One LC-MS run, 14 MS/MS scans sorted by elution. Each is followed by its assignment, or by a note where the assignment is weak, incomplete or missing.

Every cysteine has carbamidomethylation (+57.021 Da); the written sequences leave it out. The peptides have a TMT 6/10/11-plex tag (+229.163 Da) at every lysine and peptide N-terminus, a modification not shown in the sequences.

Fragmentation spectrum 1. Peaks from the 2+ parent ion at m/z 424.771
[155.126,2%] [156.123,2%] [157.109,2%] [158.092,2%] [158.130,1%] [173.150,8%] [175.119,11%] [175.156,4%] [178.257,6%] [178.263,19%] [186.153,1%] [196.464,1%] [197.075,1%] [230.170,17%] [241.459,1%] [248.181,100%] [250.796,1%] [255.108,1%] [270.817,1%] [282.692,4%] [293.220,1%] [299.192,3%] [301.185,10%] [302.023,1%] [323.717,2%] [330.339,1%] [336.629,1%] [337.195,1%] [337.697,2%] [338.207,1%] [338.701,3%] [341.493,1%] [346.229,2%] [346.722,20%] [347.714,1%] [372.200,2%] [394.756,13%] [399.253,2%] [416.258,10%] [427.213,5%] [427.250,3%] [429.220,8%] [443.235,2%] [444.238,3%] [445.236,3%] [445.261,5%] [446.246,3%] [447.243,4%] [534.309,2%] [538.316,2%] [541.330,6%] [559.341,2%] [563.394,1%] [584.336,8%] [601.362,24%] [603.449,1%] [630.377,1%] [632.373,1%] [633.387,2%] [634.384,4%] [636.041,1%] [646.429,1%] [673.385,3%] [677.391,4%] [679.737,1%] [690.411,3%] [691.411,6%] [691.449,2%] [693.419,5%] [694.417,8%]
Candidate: unidentified

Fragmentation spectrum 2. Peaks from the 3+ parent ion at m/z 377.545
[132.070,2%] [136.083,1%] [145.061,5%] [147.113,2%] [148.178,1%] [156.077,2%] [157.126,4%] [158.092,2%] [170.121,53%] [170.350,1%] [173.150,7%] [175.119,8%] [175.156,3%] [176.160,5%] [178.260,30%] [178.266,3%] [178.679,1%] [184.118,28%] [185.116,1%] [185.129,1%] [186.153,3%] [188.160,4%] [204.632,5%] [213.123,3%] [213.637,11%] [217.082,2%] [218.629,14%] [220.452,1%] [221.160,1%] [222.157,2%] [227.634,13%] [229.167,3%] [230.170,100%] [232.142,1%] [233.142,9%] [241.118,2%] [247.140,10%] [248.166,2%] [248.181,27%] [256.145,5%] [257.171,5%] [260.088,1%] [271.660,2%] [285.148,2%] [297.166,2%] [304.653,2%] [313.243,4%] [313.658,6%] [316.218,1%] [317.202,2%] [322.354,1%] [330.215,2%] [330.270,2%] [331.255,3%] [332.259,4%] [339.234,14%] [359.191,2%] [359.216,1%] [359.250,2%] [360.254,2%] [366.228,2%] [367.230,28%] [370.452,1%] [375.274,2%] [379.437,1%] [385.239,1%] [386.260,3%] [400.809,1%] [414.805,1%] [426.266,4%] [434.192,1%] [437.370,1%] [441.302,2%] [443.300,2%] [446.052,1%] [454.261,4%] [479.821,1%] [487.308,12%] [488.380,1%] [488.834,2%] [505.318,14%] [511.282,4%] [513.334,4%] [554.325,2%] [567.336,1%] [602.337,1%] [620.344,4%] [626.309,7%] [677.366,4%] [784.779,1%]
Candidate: unidentified

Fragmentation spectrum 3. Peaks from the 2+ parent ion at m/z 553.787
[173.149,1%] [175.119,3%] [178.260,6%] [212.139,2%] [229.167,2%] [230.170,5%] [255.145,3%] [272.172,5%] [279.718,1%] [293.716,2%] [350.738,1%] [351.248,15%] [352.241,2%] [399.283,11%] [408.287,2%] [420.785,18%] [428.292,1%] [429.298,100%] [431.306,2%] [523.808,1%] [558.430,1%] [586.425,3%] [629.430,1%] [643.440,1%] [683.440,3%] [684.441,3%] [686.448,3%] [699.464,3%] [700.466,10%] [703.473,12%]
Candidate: no peptide assigned

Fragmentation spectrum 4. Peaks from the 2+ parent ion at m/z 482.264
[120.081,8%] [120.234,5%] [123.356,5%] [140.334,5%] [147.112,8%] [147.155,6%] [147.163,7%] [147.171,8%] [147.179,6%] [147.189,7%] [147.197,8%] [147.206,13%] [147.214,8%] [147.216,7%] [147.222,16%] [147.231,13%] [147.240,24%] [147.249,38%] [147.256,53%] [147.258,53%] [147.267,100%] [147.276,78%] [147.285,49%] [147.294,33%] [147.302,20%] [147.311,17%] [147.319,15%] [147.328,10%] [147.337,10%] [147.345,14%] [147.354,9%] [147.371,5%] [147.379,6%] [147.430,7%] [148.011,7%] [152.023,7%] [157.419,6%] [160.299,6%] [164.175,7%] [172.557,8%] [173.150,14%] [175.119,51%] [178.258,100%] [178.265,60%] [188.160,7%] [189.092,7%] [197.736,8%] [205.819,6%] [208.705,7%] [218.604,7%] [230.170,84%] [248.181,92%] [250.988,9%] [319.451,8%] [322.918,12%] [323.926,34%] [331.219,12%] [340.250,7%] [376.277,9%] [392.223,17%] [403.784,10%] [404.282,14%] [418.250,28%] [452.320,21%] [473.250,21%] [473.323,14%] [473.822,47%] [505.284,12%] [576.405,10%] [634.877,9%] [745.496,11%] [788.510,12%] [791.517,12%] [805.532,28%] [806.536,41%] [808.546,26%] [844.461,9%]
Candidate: not identified

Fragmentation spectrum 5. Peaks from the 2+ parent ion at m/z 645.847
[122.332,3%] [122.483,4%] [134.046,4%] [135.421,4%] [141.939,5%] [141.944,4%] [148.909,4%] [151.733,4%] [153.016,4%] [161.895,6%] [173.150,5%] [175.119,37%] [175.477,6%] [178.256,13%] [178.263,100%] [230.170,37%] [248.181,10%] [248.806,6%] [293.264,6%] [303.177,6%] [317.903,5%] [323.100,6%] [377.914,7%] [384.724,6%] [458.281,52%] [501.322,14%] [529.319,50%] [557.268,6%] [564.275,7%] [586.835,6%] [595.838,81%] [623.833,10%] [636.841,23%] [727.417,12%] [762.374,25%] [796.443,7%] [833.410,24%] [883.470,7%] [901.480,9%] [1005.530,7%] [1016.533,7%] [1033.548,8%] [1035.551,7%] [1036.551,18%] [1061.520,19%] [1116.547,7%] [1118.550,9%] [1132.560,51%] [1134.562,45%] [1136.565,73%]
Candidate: unidentified

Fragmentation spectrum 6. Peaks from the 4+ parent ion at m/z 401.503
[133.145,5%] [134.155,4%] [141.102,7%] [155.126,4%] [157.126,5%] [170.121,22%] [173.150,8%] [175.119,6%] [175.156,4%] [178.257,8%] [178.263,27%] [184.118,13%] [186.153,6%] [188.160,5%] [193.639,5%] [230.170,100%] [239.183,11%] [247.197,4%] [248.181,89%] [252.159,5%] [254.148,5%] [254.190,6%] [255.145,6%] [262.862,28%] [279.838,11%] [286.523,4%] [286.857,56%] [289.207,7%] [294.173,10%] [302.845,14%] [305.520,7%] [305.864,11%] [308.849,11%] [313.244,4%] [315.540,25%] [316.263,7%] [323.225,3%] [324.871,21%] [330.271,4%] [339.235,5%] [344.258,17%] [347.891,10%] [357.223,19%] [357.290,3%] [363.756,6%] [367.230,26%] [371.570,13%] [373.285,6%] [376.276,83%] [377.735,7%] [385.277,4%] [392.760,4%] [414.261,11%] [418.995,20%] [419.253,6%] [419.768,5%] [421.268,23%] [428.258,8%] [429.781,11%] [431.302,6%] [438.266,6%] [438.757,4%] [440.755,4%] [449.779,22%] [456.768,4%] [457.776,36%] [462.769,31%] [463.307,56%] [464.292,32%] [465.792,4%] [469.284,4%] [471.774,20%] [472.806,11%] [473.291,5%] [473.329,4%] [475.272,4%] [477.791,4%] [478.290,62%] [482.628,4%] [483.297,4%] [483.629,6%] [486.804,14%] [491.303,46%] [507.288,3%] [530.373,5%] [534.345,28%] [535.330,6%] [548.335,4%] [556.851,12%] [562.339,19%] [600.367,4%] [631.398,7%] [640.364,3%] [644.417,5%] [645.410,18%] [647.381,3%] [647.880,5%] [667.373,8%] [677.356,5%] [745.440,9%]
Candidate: RKDGGPASK - probable
Formula: C61[13C]12H126N17[15N]3O19
Peaks accounted for: 193.64 (b1++) | 230.17 (intact tag) | 286.86 (b3+++) | 305.86 (b4+++) | 324.87 (b5+++) | 357.22 (b6+++) | 363.76 (b2-NH3++) | 376.28 (y1) | 421.27 (b3-NH3++) | 429.78 (b3++) | 449.78 (b4-NH3++) | 463.31 (y2) | 478.29 (b5-NH3++) | 486.80 (b5++) | 534.35 (y3) | 535.33 (b6++) | 562.34 (b7-NH3++) | 600.37 (y8-H2O++) | 631.40 (y4) | 745.44 (y6)

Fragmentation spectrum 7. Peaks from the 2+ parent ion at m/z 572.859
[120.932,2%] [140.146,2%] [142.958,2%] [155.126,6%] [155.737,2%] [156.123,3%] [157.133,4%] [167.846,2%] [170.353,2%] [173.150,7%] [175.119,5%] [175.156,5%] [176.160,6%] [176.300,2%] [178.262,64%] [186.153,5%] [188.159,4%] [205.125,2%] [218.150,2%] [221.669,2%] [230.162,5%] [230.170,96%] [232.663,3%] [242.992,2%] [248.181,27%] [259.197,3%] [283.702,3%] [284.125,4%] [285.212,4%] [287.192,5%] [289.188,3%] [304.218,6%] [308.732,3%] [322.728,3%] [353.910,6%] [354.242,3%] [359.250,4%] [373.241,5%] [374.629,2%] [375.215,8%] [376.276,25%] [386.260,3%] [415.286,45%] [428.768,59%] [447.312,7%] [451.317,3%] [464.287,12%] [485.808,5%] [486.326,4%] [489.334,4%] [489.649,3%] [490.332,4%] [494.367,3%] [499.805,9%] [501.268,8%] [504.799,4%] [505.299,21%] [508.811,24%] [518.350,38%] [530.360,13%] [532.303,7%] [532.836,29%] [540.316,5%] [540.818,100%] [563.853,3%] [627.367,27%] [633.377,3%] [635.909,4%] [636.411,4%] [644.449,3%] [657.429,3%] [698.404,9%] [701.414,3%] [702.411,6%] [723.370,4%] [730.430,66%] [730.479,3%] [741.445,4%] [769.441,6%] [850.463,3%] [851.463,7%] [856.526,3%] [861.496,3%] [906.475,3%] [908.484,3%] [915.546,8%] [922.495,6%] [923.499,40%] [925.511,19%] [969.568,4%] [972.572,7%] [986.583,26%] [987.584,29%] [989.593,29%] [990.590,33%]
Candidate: none found

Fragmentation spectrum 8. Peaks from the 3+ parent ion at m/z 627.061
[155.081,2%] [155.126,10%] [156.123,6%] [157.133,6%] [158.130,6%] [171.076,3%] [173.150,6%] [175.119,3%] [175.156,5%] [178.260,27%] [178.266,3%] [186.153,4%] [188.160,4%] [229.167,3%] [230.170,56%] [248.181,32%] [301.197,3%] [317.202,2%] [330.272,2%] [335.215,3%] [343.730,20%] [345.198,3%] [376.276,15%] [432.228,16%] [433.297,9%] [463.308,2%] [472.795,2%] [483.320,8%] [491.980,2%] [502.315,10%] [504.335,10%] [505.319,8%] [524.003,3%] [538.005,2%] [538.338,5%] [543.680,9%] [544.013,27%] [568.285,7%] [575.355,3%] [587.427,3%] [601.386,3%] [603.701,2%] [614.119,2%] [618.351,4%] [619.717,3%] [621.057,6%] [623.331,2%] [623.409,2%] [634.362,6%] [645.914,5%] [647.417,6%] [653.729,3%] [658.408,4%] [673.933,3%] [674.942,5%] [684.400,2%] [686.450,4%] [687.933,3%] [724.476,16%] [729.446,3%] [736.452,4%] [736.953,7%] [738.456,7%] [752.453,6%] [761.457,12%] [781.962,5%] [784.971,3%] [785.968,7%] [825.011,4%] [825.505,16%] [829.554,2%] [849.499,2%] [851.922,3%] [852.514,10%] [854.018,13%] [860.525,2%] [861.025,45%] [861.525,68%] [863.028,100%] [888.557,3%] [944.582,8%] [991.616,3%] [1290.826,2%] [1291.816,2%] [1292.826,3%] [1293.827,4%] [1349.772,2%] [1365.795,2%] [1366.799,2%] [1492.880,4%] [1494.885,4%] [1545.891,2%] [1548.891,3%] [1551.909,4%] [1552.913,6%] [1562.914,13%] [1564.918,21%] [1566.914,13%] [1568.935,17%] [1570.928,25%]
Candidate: SDVKKEEK - probable
Formula: C72[13C]16H151N15[15N]4O24
Peaks accounted for: 230.17 (intact tag) | 317.20 (b1) | 376.28 (y1) | 432.23 (b2) | 483.32 (y6+++) | 505.32 (y2) | 621.06 (precursor-H2O+++) | 623.41 (b5++) | 634.36 (y3) | 674.94 (y5++) | 687.93 (b6++) | 724.48 (y6++) | 752.45 (b7++) | 888.56 (b4) | 991.62 (y4)

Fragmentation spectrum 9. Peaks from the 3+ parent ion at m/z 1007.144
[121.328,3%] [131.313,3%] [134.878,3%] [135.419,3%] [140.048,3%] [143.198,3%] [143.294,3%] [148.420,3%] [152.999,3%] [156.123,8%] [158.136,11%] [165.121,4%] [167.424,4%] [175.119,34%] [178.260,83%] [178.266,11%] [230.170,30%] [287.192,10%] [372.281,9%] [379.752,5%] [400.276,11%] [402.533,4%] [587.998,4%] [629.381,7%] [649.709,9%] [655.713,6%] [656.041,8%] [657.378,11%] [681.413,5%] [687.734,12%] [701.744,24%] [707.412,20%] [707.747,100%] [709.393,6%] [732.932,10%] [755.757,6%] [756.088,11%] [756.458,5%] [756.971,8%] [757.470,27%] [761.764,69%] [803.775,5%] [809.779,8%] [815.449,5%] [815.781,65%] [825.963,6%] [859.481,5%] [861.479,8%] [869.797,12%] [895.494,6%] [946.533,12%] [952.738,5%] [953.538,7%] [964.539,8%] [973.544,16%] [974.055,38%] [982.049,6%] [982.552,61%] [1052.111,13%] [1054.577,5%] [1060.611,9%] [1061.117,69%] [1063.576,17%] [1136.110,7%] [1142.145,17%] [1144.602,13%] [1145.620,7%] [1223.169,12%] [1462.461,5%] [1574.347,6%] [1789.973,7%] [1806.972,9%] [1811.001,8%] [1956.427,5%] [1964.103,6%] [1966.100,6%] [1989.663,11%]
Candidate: not identified

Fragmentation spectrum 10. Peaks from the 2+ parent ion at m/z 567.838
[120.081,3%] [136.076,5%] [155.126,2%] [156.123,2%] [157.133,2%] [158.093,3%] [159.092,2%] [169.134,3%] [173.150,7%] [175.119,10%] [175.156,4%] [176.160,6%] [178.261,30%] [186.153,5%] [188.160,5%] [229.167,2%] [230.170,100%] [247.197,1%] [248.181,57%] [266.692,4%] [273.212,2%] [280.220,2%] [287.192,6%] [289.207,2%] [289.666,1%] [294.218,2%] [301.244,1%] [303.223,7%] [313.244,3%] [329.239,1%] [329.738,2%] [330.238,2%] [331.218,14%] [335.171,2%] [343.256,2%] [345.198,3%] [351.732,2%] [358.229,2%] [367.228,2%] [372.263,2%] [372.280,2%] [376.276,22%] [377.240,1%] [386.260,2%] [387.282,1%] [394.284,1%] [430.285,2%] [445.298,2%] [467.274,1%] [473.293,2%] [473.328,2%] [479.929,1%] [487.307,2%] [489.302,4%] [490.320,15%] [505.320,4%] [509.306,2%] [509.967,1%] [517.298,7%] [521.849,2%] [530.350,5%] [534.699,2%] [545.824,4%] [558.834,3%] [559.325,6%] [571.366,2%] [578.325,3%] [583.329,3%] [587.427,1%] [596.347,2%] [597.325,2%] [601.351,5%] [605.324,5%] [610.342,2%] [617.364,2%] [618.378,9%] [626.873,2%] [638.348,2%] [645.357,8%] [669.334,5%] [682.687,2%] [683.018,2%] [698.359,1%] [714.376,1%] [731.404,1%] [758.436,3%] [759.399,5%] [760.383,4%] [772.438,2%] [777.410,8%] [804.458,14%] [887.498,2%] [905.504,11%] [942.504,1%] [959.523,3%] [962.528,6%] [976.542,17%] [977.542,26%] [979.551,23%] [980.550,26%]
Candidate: unidentified

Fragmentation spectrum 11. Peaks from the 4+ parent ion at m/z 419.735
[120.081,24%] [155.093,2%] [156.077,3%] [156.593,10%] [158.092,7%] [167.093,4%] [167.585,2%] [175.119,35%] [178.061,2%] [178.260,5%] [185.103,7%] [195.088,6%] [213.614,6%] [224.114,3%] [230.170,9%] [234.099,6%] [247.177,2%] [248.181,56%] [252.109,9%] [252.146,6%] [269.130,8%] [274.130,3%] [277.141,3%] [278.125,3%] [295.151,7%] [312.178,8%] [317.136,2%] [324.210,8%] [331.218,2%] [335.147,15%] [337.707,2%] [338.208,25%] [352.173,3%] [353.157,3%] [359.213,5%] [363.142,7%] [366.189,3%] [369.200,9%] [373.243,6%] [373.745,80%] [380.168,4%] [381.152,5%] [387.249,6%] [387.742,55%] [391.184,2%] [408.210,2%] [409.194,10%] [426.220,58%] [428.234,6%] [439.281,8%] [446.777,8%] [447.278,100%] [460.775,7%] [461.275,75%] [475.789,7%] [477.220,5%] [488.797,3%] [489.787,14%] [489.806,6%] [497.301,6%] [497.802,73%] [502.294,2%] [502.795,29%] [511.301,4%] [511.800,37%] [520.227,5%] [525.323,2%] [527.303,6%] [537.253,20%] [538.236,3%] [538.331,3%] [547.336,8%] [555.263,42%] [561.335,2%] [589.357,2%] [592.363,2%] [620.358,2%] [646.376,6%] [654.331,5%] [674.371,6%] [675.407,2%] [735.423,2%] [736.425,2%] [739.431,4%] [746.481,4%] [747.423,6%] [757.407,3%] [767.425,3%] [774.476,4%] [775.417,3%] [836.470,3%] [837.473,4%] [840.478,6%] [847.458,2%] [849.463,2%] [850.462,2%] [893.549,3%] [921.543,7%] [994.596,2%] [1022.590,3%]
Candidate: no confident match

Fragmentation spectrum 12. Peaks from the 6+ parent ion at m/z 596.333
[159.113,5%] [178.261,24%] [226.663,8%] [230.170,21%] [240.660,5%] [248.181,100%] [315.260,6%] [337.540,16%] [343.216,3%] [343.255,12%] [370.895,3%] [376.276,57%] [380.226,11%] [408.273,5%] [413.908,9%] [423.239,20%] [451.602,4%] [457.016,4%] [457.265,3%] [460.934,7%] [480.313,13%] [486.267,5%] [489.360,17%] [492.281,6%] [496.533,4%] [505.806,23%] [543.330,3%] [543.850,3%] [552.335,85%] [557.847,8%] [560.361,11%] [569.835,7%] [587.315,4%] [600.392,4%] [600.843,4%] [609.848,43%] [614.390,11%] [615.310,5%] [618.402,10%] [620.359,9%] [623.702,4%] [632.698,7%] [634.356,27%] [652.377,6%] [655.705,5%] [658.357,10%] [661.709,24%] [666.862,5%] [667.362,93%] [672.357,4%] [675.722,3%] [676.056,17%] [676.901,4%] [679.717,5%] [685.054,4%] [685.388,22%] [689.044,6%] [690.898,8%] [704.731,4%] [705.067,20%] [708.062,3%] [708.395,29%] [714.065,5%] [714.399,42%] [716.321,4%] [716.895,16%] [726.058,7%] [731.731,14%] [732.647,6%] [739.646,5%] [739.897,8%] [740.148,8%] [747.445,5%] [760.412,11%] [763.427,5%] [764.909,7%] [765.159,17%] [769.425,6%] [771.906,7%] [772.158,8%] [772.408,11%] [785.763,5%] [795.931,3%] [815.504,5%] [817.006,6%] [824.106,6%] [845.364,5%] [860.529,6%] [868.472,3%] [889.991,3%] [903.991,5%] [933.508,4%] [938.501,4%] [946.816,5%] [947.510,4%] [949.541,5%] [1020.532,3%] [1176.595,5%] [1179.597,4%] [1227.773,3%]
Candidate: unknown

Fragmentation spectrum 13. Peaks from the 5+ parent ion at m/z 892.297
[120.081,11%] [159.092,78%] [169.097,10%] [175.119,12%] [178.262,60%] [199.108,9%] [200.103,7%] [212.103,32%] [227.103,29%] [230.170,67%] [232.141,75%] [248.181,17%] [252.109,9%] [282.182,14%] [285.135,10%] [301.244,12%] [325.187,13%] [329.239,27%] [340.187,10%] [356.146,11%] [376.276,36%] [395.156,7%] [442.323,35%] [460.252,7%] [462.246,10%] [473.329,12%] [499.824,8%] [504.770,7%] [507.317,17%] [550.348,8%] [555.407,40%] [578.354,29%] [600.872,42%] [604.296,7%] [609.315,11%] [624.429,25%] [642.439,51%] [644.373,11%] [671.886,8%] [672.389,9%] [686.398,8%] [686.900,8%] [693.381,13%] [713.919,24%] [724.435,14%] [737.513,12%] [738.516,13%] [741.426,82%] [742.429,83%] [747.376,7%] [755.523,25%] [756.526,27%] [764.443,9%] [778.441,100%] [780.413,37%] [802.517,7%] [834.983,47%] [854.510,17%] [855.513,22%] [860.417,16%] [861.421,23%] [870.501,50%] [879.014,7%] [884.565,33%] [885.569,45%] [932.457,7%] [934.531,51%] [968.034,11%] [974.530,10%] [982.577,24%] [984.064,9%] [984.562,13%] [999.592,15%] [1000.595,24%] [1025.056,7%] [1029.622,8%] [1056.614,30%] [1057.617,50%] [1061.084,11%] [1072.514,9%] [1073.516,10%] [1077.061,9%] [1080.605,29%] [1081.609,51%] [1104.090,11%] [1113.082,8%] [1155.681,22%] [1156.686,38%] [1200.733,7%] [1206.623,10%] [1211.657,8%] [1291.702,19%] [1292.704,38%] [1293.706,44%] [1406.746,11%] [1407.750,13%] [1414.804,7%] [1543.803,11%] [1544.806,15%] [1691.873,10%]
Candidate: no confident match
Part of the spectrum fits: QSKPVTTPEEIAQVATISANGDKDIGNIISDAMK/5 at m/z 892.50, with 376.28 (y1) | 507.32 (y2) | 578.35 (y3) | 693.38 (y4) | 780.41 (y5) | 802.52 (b3) | 1200.73 (b7)

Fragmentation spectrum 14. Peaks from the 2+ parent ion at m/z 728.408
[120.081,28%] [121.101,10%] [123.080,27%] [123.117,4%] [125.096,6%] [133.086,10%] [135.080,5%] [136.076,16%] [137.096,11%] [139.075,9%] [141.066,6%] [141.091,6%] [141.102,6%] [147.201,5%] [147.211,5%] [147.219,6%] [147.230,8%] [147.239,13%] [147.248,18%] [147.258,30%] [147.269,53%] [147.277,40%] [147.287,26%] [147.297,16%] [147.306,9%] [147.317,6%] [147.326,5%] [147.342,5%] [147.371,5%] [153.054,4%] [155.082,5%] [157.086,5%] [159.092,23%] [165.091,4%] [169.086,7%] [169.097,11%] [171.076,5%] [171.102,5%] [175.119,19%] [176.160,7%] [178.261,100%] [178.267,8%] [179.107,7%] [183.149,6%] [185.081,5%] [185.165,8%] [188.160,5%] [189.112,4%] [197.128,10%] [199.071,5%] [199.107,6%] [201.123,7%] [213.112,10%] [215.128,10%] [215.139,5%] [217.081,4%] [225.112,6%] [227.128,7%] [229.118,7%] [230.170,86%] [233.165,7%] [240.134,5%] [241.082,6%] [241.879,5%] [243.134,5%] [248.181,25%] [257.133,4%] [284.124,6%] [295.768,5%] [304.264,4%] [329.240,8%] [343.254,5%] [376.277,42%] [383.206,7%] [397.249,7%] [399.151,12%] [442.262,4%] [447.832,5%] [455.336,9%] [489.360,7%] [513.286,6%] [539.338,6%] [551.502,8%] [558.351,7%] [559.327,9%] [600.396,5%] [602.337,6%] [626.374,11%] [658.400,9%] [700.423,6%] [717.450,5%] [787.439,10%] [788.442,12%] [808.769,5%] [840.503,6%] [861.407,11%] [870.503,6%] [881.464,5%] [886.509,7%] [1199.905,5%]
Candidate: no confident match

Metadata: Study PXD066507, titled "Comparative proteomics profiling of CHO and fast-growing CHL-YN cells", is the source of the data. Sample source (organism): Cricetulus griseus. The study compares the proteomes of antibody-producing Chinese hamster lung (CHL-YN) cells, antibody-producing CHO-K1 cells and Chinese hamster lung tissue. The aim is to find which features of the fast-growing CHL-YN host come from the tissue and which are unique to the cell line. Biological triplicates of each group were TMT10plex-labelled, pooled and fractionated into 24 fractions, so each run holds all groups. Experimental condition: tmt channels: CHO-K1-IgG cells, CHL-YN-IgG cells, lung tissue (triplicates); fraction: 12. Peptides were generated by digestion with trypsin. Instrument: Orbitrap Fusion Lumos; fragmentation: HCD.